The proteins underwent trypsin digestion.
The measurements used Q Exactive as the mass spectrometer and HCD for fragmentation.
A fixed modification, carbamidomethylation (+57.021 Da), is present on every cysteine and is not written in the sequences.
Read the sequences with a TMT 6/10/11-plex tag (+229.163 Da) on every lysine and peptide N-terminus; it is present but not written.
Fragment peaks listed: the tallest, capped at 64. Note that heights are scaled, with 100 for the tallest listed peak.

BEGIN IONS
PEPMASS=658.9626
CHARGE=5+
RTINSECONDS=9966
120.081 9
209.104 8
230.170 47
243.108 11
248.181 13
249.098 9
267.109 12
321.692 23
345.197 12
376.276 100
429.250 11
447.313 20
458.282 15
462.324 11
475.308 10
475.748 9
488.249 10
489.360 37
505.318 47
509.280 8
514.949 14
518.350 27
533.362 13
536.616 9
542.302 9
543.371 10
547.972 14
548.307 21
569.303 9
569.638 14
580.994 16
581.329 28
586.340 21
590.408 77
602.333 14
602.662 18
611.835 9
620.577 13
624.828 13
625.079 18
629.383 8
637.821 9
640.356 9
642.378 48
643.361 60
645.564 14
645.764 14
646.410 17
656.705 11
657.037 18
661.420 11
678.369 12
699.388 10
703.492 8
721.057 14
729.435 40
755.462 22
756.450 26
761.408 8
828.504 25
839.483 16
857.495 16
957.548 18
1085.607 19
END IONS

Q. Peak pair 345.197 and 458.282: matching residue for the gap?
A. Spacing 113.085 -> leucine or isoleucine (L/I), residue mass 113.084.

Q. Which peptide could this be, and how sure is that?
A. DLQGLTVEHAIDSFREGETM[+15.9949]ILTLK (99%)

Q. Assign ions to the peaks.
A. y1 = 376.276 | y2 = 489.360 | y3 = 590.408 | y4 = 703.492 | b1 = 345.197 | b2 = 458.282 | b3 = 586.340 | b4 = 643.361 | b5 = 756.450 | b6 = 857.495 | b8 = 1085.607 | b9++ = 611.835 | b12++ = 761.408 | b6-H2O = 839.483 | immonium F = 120.081 | cleaved tag = 230.170

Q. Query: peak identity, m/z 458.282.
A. It is b2 at m/z 458.282: the first 2 residues (DL), charge 1+.

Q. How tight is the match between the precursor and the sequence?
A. Referenced to the computed m/z of 658.9600, the error is +4.0 ppm.

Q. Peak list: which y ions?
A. y1, y2, y3 and y4.

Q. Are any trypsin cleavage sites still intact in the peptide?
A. 1, on the C-terminal side of R15.